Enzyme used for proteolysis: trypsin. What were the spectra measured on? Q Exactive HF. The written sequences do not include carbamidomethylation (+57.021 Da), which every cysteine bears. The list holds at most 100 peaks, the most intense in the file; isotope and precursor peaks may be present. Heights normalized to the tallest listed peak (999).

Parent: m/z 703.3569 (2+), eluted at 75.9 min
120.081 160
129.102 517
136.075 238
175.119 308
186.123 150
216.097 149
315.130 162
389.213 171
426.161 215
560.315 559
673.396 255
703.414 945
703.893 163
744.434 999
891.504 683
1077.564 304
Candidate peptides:
* EAQDAFAIASVQR | 99%
Theoretical neutral mass: 1404.6997 Da
Mass error: -0.4 ppm
Cleavages seen: 6 of 12
Observed mass: 1404.699 Da
Order taken from the database: E1-Q3, D4-A5, A9-Q12
Ion assignments:
ion	m/z
immonium F	120.08
y1	175.12
internal AQD	315.13
b4-18	426.16
y5	560.32
y6	673.40
y7	744.43
y8	891.50
y10	1077.56